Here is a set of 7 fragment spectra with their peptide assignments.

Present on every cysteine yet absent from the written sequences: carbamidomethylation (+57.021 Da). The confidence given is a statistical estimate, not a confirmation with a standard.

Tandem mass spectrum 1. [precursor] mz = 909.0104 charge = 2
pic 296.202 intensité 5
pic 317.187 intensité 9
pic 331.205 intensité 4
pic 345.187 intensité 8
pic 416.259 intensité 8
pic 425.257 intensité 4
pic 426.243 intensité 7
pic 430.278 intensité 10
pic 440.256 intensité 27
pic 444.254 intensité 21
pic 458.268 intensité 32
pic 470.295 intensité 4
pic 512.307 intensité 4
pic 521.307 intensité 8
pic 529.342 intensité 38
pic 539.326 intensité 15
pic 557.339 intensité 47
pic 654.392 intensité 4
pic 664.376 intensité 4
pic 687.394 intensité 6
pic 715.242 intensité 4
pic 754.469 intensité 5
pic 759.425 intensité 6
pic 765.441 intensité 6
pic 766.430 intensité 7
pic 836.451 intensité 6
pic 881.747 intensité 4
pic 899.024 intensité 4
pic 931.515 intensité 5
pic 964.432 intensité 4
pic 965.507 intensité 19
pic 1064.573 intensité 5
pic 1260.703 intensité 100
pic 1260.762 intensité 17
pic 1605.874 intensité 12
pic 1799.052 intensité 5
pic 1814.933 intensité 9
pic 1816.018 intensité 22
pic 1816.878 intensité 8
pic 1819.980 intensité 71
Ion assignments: PVV internal (296.20), y3 (331.21), a5 (416.26), b5-H2O (426.24), y4 (430.28), b5 (444.25), a6 (529.34), b6-H2O (539.33), b6 (557.34), b7 (654.39), y6 (664.38), y13++ (687.39), y15++ (759.43), y8 (836.45), y9 (965.51), y10 (1064.57), y12 (1260.70)
Assignment: LVSSGLPVVEATSFVSPK [0.90]
Calculated mass: 1815.9982 Da | Mass error: +4.4 ppm | Bond coverage: 10 of 17 | Neutral mass: 1816.006 Da | Stretches of unproven order: L1-S3, S4-G5, A11-T12, S13-F14, S16-K18

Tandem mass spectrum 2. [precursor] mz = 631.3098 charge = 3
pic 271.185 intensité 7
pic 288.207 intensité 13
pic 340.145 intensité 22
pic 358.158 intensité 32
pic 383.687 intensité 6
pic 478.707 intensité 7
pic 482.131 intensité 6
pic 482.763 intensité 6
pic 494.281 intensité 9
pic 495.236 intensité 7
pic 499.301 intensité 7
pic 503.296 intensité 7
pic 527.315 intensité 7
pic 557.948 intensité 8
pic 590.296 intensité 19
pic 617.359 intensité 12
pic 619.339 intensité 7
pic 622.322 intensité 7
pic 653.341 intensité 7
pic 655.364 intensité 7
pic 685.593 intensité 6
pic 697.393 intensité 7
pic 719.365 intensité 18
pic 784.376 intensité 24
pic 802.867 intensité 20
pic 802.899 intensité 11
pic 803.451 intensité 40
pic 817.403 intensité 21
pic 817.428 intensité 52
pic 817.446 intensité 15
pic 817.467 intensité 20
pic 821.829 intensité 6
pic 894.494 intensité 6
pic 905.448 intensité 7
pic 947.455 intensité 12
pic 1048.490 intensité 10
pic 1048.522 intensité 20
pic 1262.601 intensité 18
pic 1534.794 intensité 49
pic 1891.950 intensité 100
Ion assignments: y2-NH3 (271.19), y2 (288.21), b3-H2O (340.15), b3 (358.16), b7-H2O++ (383.69), y12++ (719.37), b7 (784.38), b14++ (802.87), y7 (817.40), b8 (947.46), y13 (1534.79), precursor (1891.95)
Assignment: GYHPETVYKPETSDIR [0.90]
Calculated mass: 1890.9112 Da | Mass error: -1.9 ppm | Bond coverage: 6 of 15 | Neutral mass: 1890.908 Da | Stretches of unproven order: G1-H3, E5-V7, P10-D14, I15-R16

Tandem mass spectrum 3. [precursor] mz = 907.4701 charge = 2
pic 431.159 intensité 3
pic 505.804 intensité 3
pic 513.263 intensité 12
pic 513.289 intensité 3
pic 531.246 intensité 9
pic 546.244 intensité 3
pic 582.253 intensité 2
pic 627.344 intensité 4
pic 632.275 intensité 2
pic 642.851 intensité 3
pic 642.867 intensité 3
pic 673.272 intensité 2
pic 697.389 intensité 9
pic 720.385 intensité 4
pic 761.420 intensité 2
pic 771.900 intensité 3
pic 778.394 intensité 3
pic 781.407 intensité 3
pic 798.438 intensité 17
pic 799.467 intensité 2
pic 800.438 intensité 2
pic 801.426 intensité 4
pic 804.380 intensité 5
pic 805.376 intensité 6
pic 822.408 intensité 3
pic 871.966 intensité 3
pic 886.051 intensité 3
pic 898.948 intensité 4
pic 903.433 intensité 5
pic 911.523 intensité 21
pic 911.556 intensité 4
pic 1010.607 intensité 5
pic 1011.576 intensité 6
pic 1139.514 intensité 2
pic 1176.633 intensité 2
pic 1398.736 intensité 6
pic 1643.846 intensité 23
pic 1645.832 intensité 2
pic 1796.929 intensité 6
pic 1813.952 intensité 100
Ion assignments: y9++ (505.80), y4 (513.26), b6 (531.25), b7-H2O (673.27), y6 (697.39), y14++ (771.90), y7-NH3 (781.41), y7 (798.44), b8 (804.38), y15++ (822.41), y16++ (871.97), precursor-NH3++ (898.95), b9 (903.43), y8 (911.52), y9 (1010.61), y12 (1398.74), y15 (1643.85), precursor (1813.95)
Assignment: AVTSGDCLVITALSHNR [0.90]
Calculated mass: 1812.9152 Da | Mass error: +5.7 ppm | Bond coverage: 10 of 16 | Neutral mass: 1812.926 Da | Stretches of unproven order: S4-G5, C7-L8, A12-L13, S14-R17

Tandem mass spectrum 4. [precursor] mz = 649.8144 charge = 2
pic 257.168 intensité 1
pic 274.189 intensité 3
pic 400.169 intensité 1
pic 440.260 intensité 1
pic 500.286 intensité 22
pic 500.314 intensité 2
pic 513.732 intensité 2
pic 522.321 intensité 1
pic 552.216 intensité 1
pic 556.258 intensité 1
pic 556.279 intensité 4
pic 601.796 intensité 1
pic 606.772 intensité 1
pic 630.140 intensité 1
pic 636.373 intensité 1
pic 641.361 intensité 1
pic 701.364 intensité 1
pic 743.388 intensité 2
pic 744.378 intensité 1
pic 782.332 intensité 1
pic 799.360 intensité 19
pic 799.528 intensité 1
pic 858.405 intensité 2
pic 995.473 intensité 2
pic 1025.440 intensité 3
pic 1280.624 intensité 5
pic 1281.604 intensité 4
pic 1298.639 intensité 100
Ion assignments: y2 (274.19), y4 (500.29), b4 (556.26), y6 (743.39), b6-NH3 (782.33), b6 (799.36), y7 (858.41), y8 (995.47), b8 (1025.44), precursor (1298.64)
Assignment: RFHDQDPEVR [0.99]
Calculated mass: 1297.6163 Da | Mass error: -1.6 ppm | Bond coverage: 5 of 9 | Neutral mass: 1297.614 Da | Stretches of unproven order: R1-F2, Q5-D6, P7-E8, V9-R10

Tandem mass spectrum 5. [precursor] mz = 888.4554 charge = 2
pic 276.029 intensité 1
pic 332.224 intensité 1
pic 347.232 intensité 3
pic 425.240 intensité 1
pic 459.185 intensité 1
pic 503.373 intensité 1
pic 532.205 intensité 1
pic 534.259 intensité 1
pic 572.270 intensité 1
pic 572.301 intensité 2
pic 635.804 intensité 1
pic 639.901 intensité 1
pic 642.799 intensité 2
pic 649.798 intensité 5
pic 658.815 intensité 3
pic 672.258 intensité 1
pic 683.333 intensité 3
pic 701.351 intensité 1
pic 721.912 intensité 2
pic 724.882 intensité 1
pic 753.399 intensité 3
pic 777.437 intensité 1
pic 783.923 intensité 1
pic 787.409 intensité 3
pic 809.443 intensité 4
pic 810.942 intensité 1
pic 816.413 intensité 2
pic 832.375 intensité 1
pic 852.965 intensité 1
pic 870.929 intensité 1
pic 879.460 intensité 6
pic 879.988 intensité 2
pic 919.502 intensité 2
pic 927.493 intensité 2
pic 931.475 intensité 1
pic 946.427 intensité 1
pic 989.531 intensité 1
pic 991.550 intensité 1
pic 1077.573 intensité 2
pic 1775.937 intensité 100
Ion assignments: y3 (347.23), b6 (572.27), b13-H2O++ (649.80), b13++ (658.82), b7-NH3 (683.33), y7 (777.44), b8 (787.41), y15++ (809.44), precursor-H2O++ (879.46), y9 (989.53)
Assignment: ASIGNEKSPDESTIISK [0.90]
Calculated mass: 1774.8949 Da | Mass error: +0.8 ppm | Bond coverage: 6 of 16 | Neutral mass: 1774.896 Da | Stretches of unproven order: A1-S2, I3-E6, K7-S8, P9-D10, E11-T13, I15-K17

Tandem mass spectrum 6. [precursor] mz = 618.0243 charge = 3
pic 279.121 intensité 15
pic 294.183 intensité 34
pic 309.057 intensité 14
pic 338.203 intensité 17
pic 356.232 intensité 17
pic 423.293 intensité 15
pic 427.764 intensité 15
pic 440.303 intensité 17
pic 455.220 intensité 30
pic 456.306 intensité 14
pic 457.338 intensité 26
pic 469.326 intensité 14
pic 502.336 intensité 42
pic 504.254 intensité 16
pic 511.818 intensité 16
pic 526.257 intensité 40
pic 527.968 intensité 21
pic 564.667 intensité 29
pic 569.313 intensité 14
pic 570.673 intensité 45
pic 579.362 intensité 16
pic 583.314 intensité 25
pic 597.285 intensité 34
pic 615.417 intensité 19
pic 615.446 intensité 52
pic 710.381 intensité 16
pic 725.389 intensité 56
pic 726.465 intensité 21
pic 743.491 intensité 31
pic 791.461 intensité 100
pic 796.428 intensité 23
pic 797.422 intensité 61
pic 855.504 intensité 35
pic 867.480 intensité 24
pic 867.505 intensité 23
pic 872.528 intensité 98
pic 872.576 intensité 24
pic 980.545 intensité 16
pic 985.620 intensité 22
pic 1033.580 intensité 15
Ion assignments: LNK internal (356.23), y7-H2O++ (427.76), PEID internal (455.22), y4 (502.34), PEIDA internal (526.26), y14+++ (527.97), y15+++ (570.67), y5 (615.42), b7 (725.39), y6-NH3 (726.47), y6 (743.49), y14++ (791.46), b8 (796.43), y15++ (855.50), b9 (867.48), y7 (872.53), b10 (980.55), y8 (985.62)
Assignment: AAKPEIDAAIEQLNKLK [0.99]
Calculated mass: 1851.0466 Da | Mass error: +2.4 ppm | Bond coverage: 9 of 16 | Neutral mass: 1851.051 Da | Stretches of unproven order: P4-D7, N14-K17

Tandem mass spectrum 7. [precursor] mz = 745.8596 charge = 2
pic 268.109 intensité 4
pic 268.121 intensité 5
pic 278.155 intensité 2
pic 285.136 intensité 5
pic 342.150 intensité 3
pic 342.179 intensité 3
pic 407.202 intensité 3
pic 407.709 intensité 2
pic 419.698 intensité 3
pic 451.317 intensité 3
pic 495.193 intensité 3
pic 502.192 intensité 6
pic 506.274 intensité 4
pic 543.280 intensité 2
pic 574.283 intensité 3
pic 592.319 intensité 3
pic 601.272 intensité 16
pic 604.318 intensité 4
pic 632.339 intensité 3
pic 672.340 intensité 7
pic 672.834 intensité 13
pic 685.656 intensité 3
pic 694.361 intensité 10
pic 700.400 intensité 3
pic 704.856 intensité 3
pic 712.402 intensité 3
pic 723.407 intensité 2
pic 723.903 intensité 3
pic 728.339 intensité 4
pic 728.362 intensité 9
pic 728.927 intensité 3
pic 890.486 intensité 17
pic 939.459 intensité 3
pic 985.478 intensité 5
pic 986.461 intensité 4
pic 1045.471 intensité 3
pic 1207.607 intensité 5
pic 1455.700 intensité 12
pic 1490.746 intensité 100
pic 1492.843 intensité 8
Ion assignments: y2 (278.16), b2 (285.14), b3 (342.15), y3 (407.20), b4 (502.19), y4 (506.27), b5 (601.27), y12++ (672.34), y8 (890.49), b9 (985.48)
Assignment: FHGCVPSSLVEMK [0.90]
Calculated mass: 1489.7058 Da | Mass error: -0.7 ppm | Bond coverage: 8 of 12 | Neutral mass: 1489.705 Da | Stretches of unproven order: P6-L9, M12-K13

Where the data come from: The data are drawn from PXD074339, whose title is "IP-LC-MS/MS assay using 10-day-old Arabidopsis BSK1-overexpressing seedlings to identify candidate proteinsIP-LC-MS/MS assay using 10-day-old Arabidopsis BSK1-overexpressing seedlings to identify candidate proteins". The sample material stems from Arabidopsis thaliana. Recorded for this sample: material: seedlings; time: 10 days; extract: anti-GFP immunoprecipitation. Proteins were cut into peptides with trypsin. The peptide ions were fragmented by CID; the mass spectrometer was timsTOF Pro.